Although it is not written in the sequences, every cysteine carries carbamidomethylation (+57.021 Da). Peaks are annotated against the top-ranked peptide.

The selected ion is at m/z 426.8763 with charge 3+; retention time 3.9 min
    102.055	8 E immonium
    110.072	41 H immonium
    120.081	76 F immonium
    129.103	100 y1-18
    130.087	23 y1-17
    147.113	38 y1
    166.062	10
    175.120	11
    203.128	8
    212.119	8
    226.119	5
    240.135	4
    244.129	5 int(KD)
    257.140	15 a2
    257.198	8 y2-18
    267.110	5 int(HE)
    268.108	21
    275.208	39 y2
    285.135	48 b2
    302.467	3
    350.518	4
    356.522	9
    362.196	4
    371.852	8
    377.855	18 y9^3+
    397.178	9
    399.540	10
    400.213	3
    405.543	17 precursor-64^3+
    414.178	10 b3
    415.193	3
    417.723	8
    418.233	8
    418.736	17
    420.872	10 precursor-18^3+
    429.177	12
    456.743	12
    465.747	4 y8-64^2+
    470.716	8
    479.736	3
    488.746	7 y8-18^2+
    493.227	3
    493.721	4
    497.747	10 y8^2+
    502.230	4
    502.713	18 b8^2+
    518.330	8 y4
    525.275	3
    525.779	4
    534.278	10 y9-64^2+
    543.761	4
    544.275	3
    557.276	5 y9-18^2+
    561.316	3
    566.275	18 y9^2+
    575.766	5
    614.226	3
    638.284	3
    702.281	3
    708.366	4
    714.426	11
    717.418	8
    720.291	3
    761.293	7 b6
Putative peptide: FHEM(ox)AEKDKK
Confidence in the match: near certain
Not ruled out: none found
Mods: oxidation on M4
Molecular formula: C55H87N15O18S
Calculated mass: 1277.6074 Da
Precursor mass error: -0.3 ppm
Bond coverage: 6 of 9
Precursor neutral mass: 1277.607 Da
Order not fixed by the main ion series: M4-E6, K7-D8

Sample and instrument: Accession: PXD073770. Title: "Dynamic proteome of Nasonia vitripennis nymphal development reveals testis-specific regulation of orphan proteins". Biological source: Nasonia vitripennis. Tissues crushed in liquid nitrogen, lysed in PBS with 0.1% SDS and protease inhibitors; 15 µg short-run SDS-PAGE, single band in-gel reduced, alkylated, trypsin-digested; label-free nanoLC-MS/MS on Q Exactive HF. The protein sample was treated with trypsin for digestion. Which instrument? Q Exactive HF.